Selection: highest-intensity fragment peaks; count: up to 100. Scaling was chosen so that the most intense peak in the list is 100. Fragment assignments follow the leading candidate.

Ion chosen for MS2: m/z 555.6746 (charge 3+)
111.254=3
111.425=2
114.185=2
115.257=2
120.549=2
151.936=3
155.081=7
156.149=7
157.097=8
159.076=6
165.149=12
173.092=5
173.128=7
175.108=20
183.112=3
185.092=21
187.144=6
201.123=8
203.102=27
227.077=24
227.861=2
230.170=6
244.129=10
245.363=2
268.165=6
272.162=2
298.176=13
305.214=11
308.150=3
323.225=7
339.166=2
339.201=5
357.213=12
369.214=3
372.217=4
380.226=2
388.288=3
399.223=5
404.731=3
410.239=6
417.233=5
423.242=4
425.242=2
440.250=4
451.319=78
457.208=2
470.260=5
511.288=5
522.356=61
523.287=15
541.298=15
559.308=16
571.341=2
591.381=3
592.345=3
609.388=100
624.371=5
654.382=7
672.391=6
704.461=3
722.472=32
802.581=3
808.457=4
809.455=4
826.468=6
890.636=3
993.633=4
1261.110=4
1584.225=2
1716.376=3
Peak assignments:
y1 +K(+304.21): 451.319
y2 +A: 522.356
y3 +S: 609.388
y4 +L: 722.472
y7 +ATV: 993.633
b2 +TT: 203.102
b4 +LT: 417.233
b6 +AA: 559.308
b7 +I: 672.391
y3-H2O: 591.381
y4-H2O: 704.461
b2-H2O: 185.092
b3-H2O: 298.176
b4-H2O: 399.223
b5-H2O: 470.260
b6-H2O: 541.298
b7-H2O: 654.382
b9-H2O: 826.468
a2: 175.108
internal TA-H2O: 155.081
internal SA: 159.076
internal TA: 173.092
internal TV-CO: 173.128
internal TV-H2O: 183.112
internal TV: 201.123
internal TAA: 244.129
internal ATV: 272.162
internal LTAA: 357.213
cleaved tag: 305.214
Proposed peptide: TTLTAAIATVLSAK(+304.21) (very high)
Elemental formula: C68[13C]7H134N16[15N]2O23; Theoretical neutral mass: 1664.0045 Da; Precursor mass error: -1.5 ppm; Share of listed intensity explained: 72%; Backbone bonds with an ion: 8 of 13; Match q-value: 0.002; Neutral mass: 1664.002 Da; Residues whose order the peaks leave open: L3-T4, A8-V10

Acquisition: Protein digestion was performed with trypsin. MS instrument: Orbitrap Exploris 480. Peaks come from MaxQuant's processed lists, in which most multiply charged fragments are given as 1+.